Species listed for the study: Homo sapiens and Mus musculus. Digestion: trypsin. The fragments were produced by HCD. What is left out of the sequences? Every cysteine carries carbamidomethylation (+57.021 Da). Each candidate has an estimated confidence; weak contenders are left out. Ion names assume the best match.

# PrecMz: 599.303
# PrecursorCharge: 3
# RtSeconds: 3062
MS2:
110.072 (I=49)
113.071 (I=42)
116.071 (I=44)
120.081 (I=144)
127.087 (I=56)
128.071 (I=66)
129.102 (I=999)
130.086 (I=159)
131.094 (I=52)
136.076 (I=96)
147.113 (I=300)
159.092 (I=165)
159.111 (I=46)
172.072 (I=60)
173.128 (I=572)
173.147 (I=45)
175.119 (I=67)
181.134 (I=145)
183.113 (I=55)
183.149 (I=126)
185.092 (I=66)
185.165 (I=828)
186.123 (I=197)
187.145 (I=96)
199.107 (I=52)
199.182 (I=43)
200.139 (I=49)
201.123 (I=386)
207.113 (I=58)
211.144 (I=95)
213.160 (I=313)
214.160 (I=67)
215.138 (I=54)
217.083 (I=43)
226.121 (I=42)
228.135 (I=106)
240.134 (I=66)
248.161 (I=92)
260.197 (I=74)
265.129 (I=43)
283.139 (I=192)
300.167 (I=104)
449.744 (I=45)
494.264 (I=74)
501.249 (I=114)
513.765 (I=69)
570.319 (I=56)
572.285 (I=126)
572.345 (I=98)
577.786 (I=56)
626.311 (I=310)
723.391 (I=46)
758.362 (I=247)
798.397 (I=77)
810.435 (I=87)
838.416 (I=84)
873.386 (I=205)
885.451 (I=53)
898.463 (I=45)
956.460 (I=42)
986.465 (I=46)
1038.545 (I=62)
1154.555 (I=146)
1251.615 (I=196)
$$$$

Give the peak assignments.
y(1) +R 175.119; y(3) +YY 501.249; y(4) +A 572.285; y(5) +W 758.362; y(6) +D 873.386; y(7) +I 986.465; y(9) +PA 1154.555; y(9)(2+) 577.786; y(10) +P 1251.615; y(10)(2+) 626.311; y(13)(2+) +SEK 798.397; b(2) +SL 201.123; b(8) 810.435; b(10) +ID 1038.545; b(2)-H2O 183.113; a(2) 173.128; PPAID internal 494.264; imm. Y 136.076; imm. W 159.092

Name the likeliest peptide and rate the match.
SLSEKPPAIDWAYYR [very strong, 99%]

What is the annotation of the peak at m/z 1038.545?
That's b(10) at m/z 1038.545, in other words the first 10 residues (SLSEKPPAID), charge 1+.

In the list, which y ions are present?
y1, y3, y4, y5, y6, y7, y9, y10 and y13.